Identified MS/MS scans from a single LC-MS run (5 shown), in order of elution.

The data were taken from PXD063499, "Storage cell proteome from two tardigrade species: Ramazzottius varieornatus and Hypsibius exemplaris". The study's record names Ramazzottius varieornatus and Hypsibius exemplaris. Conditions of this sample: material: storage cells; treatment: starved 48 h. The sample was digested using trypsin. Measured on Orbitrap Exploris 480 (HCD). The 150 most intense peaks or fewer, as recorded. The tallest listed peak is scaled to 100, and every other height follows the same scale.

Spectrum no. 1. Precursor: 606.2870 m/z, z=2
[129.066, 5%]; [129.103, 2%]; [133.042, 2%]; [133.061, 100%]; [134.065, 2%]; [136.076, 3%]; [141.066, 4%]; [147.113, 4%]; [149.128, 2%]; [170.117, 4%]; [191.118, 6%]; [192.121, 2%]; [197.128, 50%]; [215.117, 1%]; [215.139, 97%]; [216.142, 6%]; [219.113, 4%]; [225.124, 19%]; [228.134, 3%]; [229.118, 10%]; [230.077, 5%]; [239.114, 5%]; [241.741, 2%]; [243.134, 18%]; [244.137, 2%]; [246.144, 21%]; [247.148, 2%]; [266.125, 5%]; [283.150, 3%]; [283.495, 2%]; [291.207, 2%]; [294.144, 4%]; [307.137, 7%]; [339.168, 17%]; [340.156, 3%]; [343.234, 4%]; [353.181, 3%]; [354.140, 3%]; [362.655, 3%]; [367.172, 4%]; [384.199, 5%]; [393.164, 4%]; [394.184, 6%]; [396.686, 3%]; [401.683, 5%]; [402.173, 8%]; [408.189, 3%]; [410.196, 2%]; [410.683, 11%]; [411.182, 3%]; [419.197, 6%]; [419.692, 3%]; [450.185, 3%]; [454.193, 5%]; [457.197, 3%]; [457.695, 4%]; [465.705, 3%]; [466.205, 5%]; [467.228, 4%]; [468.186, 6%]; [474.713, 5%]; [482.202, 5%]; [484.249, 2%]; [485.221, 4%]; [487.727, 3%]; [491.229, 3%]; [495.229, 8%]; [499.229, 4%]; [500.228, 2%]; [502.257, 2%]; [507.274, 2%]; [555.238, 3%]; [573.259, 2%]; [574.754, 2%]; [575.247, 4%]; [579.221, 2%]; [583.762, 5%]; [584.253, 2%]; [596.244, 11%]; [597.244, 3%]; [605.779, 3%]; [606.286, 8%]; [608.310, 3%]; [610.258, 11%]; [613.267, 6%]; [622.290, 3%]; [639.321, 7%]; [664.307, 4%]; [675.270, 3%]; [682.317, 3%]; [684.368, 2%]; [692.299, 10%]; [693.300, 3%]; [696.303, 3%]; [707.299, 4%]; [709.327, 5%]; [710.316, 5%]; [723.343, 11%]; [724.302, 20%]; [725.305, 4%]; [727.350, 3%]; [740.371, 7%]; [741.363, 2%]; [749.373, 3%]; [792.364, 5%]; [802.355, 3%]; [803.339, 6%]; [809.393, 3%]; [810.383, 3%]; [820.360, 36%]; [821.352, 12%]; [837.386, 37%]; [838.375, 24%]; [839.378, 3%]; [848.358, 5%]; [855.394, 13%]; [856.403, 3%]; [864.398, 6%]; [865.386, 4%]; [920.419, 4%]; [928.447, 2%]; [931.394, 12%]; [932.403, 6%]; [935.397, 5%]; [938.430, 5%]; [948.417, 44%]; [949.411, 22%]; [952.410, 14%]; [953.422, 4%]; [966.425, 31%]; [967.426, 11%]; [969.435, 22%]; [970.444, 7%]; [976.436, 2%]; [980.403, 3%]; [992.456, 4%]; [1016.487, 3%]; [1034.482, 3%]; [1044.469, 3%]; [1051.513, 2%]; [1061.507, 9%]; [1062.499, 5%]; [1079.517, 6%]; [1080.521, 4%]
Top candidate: ELNDTHQQLN (prob. 99%)
Monoisotopic mass: 1210.5578 Da | Matched intensity: 65% | Protein: Uncharacterized protein (RvY_04649, A0A1D1UZ04)
Peak assignments:
m/z 133.061: y1
m/z 134.065: y1 isotope
m/z 215.139: a2
m/z 216.142: a2 isotope
m/z 225.124: b2-H2O
m/z 228.134: y2-H2O
m/z 229.118: y2-NH3
m/z 230.077: internal-ND
m/z 239.114: internal-TH
m/z 243.134: b2
m/z 244.137: b2 isotope
m/z 246.144: y2
m/z 247.148: y2 isotope
m/z 266.125: internal-HQ
m/z 339.168: b3-H2O
m/z 340.156: b3-NH3
m/z 354.140: internal-DTH
m/z 367.172: internal-THQ
m/z 394.184: internal-HQQ
m/z 410.683: b7-H2O++
m/z 411.182: b7-H2O++ isotope
m/z 419.197: y7-H2O++
m/z 419.692: b7++
m/z 454.193: b4-H2O
m/z 468.186: internal-NDTH
m/z 474.713: b8-H2O++
m/z 482.202: internal-DTHQ
m/z 484.249: y4-H2O
m/z 485.221: y8++
m/z 495.229: internal-THQQ
m/z 502.257: y4
m/z 555.238: b5-H2O
m/z 573.259: b5
m/z 606.286: p++
m/z 622.290: y5-NH3
m/z 639.321: y5
m/z 682.317: a6
m/z 692.299: b6-H2O
m/z 693.300: b6-H2O isotope
m/z 710.316: b6
m/z 723.343: y6-NH3
m/z 740.371: y6
m/z 820.360: b7-H2O
m/z 821.352: b7-NH3
m/z 837.386: y7-H2O
m/z 838.375: b7
m/z 839.378: b7 isotope
m/z 855.394: y7
m/z 856.403: y7 isotope
m/z 938.430: a8
m/z 948.417: b8-H2O
m/z 952.410: y8-NH3
m/z 953.422: y8-NH3 isotope
m/z 966.425: b8
m/z 967.426: b8 isotope
m/z 969.435: y8
m/z 970.444: y8 isotope
m/z 1051.513: a9
m/z 1061.507: b9-H2O
m/z 1079.517: b9
m/z 1080.521: b9 isotope

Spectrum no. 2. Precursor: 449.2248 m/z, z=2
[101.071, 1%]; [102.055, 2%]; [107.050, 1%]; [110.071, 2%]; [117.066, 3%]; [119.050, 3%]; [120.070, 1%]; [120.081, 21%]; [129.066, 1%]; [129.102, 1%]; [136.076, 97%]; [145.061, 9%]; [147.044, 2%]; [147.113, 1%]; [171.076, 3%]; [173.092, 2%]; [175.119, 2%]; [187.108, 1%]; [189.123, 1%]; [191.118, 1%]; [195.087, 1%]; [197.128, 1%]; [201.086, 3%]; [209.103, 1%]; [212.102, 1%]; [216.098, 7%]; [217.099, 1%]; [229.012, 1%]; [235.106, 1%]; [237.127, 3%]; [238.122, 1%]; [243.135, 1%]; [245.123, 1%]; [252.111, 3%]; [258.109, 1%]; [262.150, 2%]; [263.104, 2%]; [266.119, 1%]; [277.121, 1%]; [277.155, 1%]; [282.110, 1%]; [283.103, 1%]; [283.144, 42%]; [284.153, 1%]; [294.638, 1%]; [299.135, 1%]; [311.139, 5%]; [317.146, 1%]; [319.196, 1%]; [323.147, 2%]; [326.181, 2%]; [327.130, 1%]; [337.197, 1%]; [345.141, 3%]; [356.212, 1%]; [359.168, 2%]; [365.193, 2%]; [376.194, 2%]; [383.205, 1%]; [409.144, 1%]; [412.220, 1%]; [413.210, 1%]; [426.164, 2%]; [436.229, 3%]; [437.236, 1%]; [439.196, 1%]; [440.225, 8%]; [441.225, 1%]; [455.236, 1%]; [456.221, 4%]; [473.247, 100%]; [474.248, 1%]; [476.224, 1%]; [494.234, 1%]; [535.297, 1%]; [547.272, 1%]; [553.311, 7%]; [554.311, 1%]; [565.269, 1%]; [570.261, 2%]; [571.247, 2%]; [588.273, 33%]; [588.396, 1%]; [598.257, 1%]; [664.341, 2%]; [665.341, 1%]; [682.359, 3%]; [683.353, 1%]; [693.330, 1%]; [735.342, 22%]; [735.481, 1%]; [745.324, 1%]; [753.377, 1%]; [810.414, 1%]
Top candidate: SGAELGGHAV (prob. 90%)
Monoisotopic mass: 896.4352 Da | Matched intensity: 13% | Protein: Peptidase C1A papain C-terminal domain-containing protein (RvY_18533-1, A0A1D1W644)
Peak assignments:
m/z 102.055: imm. E
m/z 110.071: imm. H
m/z 117.066: a2
m/z 145.061: b2
m/z 189.123: y2
m/z 216.098: b3
m/z 217.099: b3 isotope
m/z 277.155: y6++
m/z 317.146: a4
m/z 326.181: y3
m/z 327.130: b4-H2O
m/z 345.141: b4
m/z 365.193: y4-H2O
m/z 383.205: y4
m/z 440.225: y5
m/z 441.225: y5 isotope
m/z 553.311: y6
m/z 554.311: y6 isotope
m/z 664.341: y7-H2O
m/z 665.341: y7-H2O isotope
m/z 682.359: y7
m/z 810.414: y9

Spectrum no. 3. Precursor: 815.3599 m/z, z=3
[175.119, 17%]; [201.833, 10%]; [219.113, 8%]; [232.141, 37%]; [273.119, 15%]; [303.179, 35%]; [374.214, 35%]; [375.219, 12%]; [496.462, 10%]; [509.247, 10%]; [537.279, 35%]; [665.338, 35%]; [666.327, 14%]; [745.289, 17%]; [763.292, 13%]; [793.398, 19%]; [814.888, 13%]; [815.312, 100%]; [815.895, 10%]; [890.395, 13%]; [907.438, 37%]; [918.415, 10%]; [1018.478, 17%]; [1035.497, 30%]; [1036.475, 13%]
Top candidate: TGNFGSDTWGNSGQQNQQYAAGR (prob. 90%)
Monoisotopic mass: 2443.0537 Da | Matched intensity: 60% | Protein: Uncharacterized protein (RvY_15624-1, A0A1D1VWR4)
Peak assignments:
m/z 175.119: y1
m/z 232.141: y2
m/z 273.119: b3
m/z 303.179: y3
m/z 374.214: y4
m/z 375.219: y4 isotope
m/z 537.279: y5
m/z 665.338: y6
m/z 763.292: b8-NH3
m/z 793.398: y7
m/z 907.438: y8
m/z 1018.478: y9-NH3
m/z 1035.497: y9

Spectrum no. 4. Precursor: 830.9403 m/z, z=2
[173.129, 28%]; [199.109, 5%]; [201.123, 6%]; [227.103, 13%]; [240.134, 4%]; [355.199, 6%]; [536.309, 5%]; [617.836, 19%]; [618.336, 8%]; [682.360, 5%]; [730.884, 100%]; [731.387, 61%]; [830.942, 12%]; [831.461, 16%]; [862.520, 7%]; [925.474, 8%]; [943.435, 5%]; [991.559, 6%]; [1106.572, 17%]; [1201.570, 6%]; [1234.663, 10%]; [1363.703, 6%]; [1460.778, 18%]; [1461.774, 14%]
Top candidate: SIPEKDENLVEFLK (prob. 99%)
Monoisotopic mass: 1659.8720 Da | Matched intensity: 90% | Protein: SAHS8 (RvY_02430-1, A0A1D1UJQ1)
Peak assignments:
m/z 173.129: a2
m/z 199.109: internal-PE-CO
m/z 201.123: b2
m/z 227.103: internal-PE
m/z 355.199: internal-PEK
m/z 536.309: y4
m/z 617.836: y10++
m/z 618.336: y10++ isotope
m/z 682.360: y11++
m/z 730.884: y12++
m/z 731.387: y12++ isotope
m/z 830.942: p++
m/z 862.520: y7
m/z 991.559: y8
m/z 1106.572: y9
m/z 1234.663: y10
m/z 1363.703: y11
m/z 1460.778: y12
m/z 1461.774: y12 isotope

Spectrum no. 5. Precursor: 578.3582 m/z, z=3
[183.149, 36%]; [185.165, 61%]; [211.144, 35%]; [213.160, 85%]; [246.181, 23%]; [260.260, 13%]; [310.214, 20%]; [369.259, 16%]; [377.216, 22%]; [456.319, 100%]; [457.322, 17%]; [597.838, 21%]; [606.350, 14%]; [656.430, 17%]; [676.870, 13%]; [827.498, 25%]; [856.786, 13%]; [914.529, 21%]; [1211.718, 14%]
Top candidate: IVVPLPSISGNTVPIVK (prob. 90%)
Monoisotopic mass: 1732.0499 Da | Matched intensity: 84% | Protein: Vitellogenin (RvY_01073-1, A0A1D1UL42)
Peak assignments:
m/z 183.149: internal-PL-CO
m/z 185.165: a2
m/z 211.144: internal-PL
m/z 213.160: b2
m/z 246.181: y2
m/z 310.214: internal-VPL
m/z 456.319: y4
m/z 457.322: y4 isotope
m/z 597.838: y12-NH3++
m/z 606.350: y12++
m/z 656.430: y6
m/z 827.498: y8
m/z 914.529: y9